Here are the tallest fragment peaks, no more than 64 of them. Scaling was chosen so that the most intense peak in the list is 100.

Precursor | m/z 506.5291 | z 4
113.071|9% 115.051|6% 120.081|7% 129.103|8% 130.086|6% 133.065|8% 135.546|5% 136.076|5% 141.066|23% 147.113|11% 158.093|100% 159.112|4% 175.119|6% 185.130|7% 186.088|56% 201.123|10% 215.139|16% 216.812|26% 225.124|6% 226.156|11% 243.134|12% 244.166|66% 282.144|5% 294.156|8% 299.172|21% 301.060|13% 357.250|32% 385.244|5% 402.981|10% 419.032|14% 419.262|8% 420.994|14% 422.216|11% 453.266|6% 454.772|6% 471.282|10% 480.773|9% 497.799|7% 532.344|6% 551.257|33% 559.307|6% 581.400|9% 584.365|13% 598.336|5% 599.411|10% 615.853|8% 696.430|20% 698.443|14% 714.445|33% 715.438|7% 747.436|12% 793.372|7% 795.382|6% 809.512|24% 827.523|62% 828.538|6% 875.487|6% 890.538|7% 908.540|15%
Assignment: HGVQELEIELQSQLSK[+57.0215]K [tentative, 40%]
Interpreted peaks: 129.103 -> y1-18, 130.086 -> y1-17, 147.113 -> y1, 294.156 -> b3, 419.262 -> y3, 422.216 -> b4, 532.344 -> y4, 551.257 -> b5, 559.307 -> y9(2+), 615.853 -> y10(2+), 747.436 -> y6, 793.372 -> b7, 875.487 -> y7

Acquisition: organism=Homo sapiens. Proteins were cut into peptides with trypsin. Acquisition details: instrument Q Exactive, fragmentation HCD.